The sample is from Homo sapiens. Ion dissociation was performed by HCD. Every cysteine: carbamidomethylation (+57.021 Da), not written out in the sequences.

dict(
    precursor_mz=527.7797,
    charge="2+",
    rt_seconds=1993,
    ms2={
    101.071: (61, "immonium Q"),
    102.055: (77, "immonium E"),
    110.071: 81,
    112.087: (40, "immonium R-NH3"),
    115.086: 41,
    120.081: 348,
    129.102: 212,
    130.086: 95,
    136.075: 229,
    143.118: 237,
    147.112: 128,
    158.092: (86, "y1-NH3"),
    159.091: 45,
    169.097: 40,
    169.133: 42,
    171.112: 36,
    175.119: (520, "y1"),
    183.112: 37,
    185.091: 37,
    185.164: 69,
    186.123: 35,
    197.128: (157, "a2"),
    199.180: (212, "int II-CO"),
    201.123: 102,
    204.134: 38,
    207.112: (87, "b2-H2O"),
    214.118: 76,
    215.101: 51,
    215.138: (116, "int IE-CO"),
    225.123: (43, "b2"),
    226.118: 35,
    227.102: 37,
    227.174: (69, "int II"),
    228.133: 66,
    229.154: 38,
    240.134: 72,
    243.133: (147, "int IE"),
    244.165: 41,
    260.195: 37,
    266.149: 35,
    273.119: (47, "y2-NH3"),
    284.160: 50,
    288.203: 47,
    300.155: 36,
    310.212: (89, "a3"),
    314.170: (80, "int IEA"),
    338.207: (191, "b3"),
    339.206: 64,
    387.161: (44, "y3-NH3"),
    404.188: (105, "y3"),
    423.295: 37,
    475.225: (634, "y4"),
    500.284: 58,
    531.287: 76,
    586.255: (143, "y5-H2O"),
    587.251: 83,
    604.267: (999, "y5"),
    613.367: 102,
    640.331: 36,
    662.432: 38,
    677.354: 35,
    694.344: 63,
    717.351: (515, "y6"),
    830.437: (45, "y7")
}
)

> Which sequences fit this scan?
* (-17.03)-QIIIEANDR - 0.99

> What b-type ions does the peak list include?
b2 and b3.

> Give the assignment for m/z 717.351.
You are looking at y6 at m/z 717.351, which corresponds to the last 6 residues (IEANDR), charge 1+.